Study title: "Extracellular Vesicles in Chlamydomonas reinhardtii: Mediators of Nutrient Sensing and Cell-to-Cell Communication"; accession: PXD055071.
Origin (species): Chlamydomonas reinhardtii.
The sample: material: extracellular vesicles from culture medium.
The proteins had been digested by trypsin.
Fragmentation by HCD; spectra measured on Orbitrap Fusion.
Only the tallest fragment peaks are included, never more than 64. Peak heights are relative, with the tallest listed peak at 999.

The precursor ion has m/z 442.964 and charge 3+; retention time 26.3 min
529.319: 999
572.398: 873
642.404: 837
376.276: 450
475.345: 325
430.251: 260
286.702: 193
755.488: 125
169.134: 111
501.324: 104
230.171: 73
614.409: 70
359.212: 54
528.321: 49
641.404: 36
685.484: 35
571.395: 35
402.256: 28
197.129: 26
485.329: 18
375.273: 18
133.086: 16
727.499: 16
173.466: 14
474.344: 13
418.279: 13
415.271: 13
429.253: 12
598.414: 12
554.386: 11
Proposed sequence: (tmt)-EAVILPVK(tmt) (secure, 99%)
Modifications: a TMT 6/10/11-plex tag on the N-terminus and a TMT 6/10/11-plex tag on K8
Cleavages seen: 7 of 7
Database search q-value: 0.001
Protein: Uncharacterized protein (CHLRE_02g079300v5, A8IAJ1)
Protein's organism: Chlamydomonas reinhardtii
Order taken from the database: none
Explained peaks:
376.276 → y1
475.345 → y2
572.398 → y3
286.702 → y3²⁺
685.484 → y4
359.212 → b1
430.251 → b2
529.319 → b3
642.404 → b4
755.488 → b5
554.386 → y3-H2O
402.256 → a2
501.324 → a3
614.409 → a4
169.134 → PV-CO internal
197.129 → PV internal
230.171 → whole tag